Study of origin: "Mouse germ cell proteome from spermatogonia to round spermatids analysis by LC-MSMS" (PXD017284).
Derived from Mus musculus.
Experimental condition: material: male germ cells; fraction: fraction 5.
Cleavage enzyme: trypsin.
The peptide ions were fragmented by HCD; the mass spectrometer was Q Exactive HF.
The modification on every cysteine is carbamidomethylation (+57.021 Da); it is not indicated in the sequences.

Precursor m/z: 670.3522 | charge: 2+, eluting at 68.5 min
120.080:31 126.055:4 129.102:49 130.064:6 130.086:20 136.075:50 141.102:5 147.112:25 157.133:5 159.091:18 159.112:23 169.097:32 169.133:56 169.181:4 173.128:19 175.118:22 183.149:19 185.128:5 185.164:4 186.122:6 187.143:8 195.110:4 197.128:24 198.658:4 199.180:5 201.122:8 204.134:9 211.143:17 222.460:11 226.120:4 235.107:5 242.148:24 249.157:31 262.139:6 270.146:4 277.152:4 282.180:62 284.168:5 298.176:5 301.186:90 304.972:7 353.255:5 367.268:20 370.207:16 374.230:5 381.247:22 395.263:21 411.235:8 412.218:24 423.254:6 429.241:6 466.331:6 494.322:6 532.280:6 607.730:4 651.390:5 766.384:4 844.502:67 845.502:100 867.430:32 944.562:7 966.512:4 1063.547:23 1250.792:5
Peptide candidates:
* LYPVTSFFTHK	99%
Molecular formula: C66H94N14O16
Calculated mass: 1338.6972 Da
Precursor mass error: -5.5 ppm
Protein: Pyruvate dehydrogenase phosphatase regulatory subunit, mitochondrial (Pdpr, Q7TSQ8)
Stretches of unproven order: L1-Y2, S6-F7, F8-T9
Identified fragments: imm Y at 136.075; y1-H2O at 129.102; y7 at 867.430; imm F at 120.080; a2 at 249.157; y1 at 147.112; y9 at 1063.547; y1-NH3 at 130.086; y4 at 532.280; y2 at 284.168; int(PVT) at 298.176; y8 at 966.512; y6 at 766.384; b2 at 277.152